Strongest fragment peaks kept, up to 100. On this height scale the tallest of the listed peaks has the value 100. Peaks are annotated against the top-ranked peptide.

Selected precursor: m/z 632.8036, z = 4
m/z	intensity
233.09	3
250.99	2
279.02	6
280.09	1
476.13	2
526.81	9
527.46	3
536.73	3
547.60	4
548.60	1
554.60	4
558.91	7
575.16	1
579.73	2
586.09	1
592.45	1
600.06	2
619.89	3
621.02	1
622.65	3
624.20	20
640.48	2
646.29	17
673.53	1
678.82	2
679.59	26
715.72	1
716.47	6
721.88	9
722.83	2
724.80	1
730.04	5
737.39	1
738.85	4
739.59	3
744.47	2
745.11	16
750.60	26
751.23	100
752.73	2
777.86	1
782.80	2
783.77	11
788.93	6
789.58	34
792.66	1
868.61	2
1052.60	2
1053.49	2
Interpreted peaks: 250.99 (a2); 279.02 (b2); 526.81 (y9^2); 622.65 (y15^3); 624.20 (y5); 646.29 (b6-H2O or y16^3); 721.88 (y18^3); 730.04 (b12-H2O^2); 738.85 (b12^2); 745.11 (y19-H2O^3 or y19-NH3^3)
Leading candidate: YDSQVAEENRFHPSMLSNYLK
Confidence in the match: very high
Mods: none
Chemical formula: C111H166N30O36S
Theoretical neutral mass: 2527.1802 Da
Matched intensity: 25%
From protein: mRNA-capping enzyme (RNGTT, O60942)
Taxon: Homo sapiens

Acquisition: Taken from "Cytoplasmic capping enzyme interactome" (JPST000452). The sample was prepared from Homo sapiens. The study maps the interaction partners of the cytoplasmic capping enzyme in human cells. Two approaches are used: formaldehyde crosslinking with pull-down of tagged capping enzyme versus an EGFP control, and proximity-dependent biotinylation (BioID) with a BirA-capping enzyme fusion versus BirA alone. Experimental condition: treatment: bait BirA-cytoplasmic capping enzyme fusion. Digested with trypsin. Acquisition instrument: LTQ Orbitrap Elite. Fragment tolerance: 0.5 m/z.